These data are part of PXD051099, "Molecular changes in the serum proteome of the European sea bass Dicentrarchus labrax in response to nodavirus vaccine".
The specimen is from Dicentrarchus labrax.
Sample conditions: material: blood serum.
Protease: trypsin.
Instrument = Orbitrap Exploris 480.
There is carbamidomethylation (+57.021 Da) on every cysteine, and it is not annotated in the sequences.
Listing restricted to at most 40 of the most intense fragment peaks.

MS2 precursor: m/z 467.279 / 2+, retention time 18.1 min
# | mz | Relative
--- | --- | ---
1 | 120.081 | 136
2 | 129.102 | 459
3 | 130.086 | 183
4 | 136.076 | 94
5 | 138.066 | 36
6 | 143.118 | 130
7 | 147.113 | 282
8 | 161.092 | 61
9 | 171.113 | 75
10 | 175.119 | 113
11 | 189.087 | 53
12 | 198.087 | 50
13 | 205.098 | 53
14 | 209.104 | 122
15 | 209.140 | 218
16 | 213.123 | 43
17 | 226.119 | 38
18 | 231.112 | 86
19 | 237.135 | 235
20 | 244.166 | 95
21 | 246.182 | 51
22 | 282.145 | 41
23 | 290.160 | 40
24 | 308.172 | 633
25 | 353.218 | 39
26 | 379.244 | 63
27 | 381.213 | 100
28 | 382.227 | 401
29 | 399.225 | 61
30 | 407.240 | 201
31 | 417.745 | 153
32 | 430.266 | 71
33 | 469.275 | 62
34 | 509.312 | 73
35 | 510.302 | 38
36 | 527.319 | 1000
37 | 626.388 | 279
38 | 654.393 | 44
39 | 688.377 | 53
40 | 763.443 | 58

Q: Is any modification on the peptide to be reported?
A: Nope.

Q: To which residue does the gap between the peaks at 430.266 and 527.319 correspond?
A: The residue mass of proline (P) is 97.053, which matches the gap of 97.053.

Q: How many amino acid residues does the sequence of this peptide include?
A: The peptide is 9 residues long.

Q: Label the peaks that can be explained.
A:
y1 147.113
y4 430.266
y5 527.319
y8++ 417.745
b2 237.135
b4 407.240
y1-H2O 129.102
y1-NH3 130.086
y5-H2O 509.312
a2 209.140
a4 379.244
GL-CO internal 143.118
GL internal 171.113
HGL internal 308.172
PPVS internal 381.213

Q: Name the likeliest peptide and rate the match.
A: VHGLPPVSK
Confidence: probable, 90%
Competing matches: VHGLPPSVK - unlikely, 5%

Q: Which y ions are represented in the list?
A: y1, y4, y5 and y8.

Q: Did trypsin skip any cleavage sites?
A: It has none.

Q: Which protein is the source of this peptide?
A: Coiled-coil domain containing 80 like 2 (ccdc80l2, A0A8C4HVE1), residues 320 to 328.

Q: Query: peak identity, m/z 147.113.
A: That's y1 at m/z 147.113, in other words the last residue (K), charge 1+.